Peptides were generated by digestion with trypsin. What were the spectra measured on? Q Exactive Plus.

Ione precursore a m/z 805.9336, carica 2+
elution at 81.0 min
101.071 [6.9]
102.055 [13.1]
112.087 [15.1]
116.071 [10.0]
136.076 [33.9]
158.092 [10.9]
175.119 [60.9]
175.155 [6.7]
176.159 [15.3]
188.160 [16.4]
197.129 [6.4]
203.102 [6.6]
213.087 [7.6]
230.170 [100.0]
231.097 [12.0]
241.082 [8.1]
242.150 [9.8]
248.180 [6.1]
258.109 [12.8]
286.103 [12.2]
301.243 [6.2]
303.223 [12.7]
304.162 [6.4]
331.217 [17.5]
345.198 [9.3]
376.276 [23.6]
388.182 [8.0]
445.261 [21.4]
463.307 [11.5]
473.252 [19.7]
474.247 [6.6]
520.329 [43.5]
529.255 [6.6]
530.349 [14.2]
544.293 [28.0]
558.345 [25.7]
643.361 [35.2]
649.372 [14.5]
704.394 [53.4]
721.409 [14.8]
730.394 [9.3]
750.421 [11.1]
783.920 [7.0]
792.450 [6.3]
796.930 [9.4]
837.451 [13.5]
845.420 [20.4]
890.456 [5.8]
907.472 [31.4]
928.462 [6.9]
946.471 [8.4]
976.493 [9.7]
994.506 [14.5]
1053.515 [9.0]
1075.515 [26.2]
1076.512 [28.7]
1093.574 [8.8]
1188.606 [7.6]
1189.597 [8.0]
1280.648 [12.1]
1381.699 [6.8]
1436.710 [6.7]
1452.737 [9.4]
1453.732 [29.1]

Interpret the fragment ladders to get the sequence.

Precursor (2+) at m/z 805.9336: neutral mass 1609.853 Da.

y ions in order from the C-terminus, measured from water plus a proton (19.018):
y1 175.119: +156.101 = R
y2 304.162: +129.043 = E
y 704.394: +400.232 = an unread stretch
y 890.456: +186.062 = perhaps W, or A + D, or E + G (order unknown)
y 1053.515: +163.059 = Y
y 1280.648: +227.133 = perhaps A + R, or L/I + N, or Q + V (order unknown)
Mass difference, last y ion to MH+: 330.21 = T with the terminal +229.16

b ladder as read from the N-terminus, with a proton (1.007) as the base:
b1 331.217: +330.210 = T with the terminal +229.16
b 445.261: +114.044 = a mass that would fit N, or G + G
b 558.345: +113.084 = L/I
b 721.409: +163.064 = Y
b 792.450: +71.041 = A
b 907.472: +115.022 = D
b 994.506: +87.034 = S
b 1093.574: +99.068 = V

Given the precursor mass, the b ion at 1093.574 and the y ion at 304.162 break bonds that are 214.13 apart: perhaps L/I + T (order unknown)

Reading, N- to C-terminus: [TMT6plex]-T(114.044 Da)LYADSV(214.13 Da)ER (unresolved stretches are given as masses). Each L may be isoleucine.

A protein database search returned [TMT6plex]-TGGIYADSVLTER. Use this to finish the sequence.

114.044 = GG (calculated 114.043)
214.13 = LT (calculated 214.132)
Peptide mass: 1609.851 Da (calculated).

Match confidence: 0.99
Annotation:
175.119: y1
304.162: y2
704.394: y6
890.456: y8
1053.515: y9
1280.648: y12
331.217: b1
445.261: b3
558.345: b4
721.409: b5
792.450: b6
907.472: b7
994.506: b8
1093.574: b9
158.092: y1-NH3
388.182: y3-NH3
976.493: b8-H2O
303.223: a1
530.349: a4
796.930: parent-H2O^2
102.055: immonium E
112.087: immonium R-NH3
136.076: immonium Y
230.170: cleaved tag